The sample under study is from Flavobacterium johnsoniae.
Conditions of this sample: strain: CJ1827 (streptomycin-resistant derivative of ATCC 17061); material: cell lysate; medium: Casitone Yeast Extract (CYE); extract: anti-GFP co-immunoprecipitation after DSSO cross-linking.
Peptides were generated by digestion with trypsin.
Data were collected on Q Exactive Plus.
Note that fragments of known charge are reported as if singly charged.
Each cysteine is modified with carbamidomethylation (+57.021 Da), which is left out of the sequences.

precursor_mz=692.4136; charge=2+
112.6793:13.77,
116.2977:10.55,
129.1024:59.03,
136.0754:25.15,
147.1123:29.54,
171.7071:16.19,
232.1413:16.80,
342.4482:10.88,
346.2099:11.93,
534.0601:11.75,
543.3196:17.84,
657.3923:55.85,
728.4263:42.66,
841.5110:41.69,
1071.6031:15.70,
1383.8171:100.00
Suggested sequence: KAITEIAPTIAQK (confidence 0.99)
PTMs: none
Calculated monoisotopic mass: 1382.8133 Da
Precursor mass error: -0.5 ppm
Share of listed intensity explained: 78%
Precursor neutral mass: 1382.813 Da
Order not shown by the fragments: K1-I3, T4-E5, P8-I10, A11-Q12
Ions assigned:
112.6793:13.77 = ?,
116.2977:10.55 = ?,
129.1024:59.03 = y1-H2O,
136.0754:25.15 = ?,
147.1123:29.54 = y1,
171.7071:16.19 = ?,
232.1413:16.80 = ?,
342.4482:10.88 = ?,
346.2099:11.93 = y3,
534.0601:11.75 = ?,
543.3196:17.84 = b5,
657.3923:55.85 = y6,
728.4263:42.66 = y7,
841.5110:41.69 = y8,
1071.6031:15.70 = y10,
1383.8171:100.00 = p